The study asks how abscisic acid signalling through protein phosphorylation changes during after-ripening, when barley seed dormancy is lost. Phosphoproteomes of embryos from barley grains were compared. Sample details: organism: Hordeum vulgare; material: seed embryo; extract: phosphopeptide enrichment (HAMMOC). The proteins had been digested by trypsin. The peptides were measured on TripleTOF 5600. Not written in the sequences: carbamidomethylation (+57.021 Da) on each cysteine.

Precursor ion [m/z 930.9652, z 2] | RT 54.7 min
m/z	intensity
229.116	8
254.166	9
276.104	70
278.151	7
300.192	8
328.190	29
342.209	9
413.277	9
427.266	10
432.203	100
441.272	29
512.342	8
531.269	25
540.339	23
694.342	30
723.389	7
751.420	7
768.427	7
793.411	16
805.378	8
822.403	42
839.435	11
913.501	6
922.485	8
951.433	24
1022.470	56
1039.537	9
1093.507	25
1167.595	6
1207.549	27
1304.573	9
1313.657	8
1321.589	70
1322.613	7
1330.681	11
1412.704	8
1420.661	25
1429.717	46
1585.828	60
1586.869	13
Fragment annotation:
y2: 276.104
y3: 432.203
y4: 531.269
y5: 694.342
y6: 822.403
y7: 951.433
y8: 1022.470
y9: 1093.507
y10: 1207.549
y11: 1321.589
y12: 1420.661
b3: 328.190
b4: 441.272
b5: 540.339
b7: 768.427
b10: 1039.537
b11: 1167.595
b12: 1330.681
b13: 1429.717
b14: 1585.828
b14^2: 793.411
y6-NH3: 805.378
y11-NH3: 1304.573
b13-NH3: 1412.704
a3: 300.192
a4: 413.277
a5: 512.342
internal DI: 229.116
Hits:
- VDILVNNAAEQYVRPC 99%
PTMs: only the fixed ones; Chemical formula: C80H129N23O26S; Calculated monoisotopic mass: 1859.9200 Da; Matched intensity: 89%; Backbone bonds with an ion: 12 of 15; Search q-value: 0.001; Measured neutral mass: 1859.916 Da; Peptide ends: one end was not made by the enzyme; Residues the ladder does not order: V1-I3, P15-C16